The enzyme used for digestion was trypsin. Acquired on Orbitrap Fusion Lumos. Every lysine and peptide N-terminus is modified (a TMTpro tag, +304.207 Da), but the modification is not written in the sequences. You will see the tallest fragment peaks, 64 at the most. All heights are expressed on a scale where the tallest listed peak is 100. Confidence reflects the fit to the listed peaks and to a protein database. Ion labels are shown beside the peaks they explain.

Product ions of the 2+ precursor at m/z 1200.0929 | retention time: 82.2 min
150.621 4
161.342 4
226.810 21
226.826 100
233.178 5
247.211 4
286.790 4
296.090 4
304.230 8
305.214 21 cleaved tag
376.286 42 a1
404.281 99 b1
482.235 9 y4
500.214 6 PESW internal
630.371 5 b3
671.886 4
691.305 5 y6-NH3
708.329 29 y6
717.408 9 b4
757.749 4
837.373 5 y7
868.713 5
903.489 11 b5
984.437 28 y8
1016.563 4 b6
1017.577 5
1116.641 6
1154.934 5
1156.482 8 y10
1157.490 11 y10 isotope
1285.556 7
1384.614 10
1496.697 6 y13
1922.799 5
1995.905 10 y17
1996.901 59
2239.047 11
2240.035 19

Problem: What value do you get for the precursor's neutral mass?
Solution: It is 2398.171 Da, since (m/z − 1.00728) × 2 gives that value.

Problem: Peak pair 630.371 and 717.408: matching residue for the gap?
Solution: The peaks are 87.037 apart, matching serine (S) with residue mass 87.032.

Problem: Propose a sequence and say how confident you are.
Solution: VPESWIVQGDFEPESGYR
ID confidence: 99%

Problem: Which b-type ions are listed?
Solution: b1, b3, b4, b5 and b6.

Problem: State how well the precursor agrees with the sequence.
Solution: Theoretical m/z = 1200.0956, thus error = -2.2 ppm.

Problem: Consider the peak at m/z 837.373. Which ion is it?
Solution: m/z 837.373, ion y7, the last 7 residues (EPESGYR), charge 1+.

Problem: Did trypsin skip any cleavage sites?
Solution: No missed sites.